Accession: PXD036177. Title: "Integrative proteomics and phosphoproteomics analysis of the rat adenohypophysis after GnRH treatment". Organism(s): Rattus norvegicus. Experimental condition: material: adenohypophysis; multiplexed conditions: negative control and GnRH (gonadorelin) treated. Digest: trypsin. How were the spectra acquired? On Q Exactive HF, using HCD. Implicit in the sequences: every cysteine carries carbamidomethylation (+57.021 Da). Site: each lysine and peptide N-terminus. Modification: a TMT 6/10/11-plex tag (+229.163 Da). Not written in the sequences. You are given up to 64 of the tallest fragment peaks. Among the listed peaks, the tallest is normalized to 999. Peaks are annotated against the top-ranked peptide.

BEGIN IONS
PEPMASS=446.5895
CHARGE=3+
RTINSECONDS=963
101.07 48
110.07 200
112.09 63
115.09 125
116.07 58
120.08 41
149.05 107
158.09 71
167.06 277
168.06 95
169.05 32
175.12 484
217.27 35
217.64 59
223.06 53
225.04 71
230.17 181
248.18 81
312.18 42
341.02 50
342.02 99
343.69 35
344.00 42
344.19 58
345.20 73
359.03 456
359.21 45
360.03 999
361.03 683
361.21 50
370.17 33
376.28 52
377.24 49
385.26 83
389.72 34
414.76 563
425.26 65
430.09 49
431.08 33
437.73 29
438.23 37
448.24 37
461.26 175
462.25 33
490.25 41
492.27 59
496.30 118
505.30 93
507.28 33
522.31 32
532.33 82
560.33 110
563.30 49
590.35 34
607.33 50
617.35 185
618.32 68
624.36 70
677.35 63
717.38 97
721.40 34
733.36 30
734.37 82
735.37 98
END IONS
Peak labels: {"175.12": "y1 +R", "312.18": "y2 +H", "425.26": "y3 +L", "496.30": "y4 +A", "624.36": "y5 +Q", "361.21": "y6++ +P", "389.72": "y7++ +G", "461.26": "b3 +SSG", "560.33": "b4 +V", "617.35": "b5 +G", "158.09": "y1-NH3", "607.33": "y5-NH3", "532.33": "a4", "101.07": "imm Q", "110.07": "imm H", "112.09": "imm R-NH3", "230.17": "intact tag"}
What it could be:
  SSGVGPQALHR	99%
Modifications: only the fixed ones | Error: +3.9 ppm | Bond coverage: 8 of 10 | Protein match: Histone H3-like centromeric protein A (Cenpa, A6HAC7) | Location: 50-60 | Taxon: Rattus norvegicus | Residues the ladder does not order: S1-G3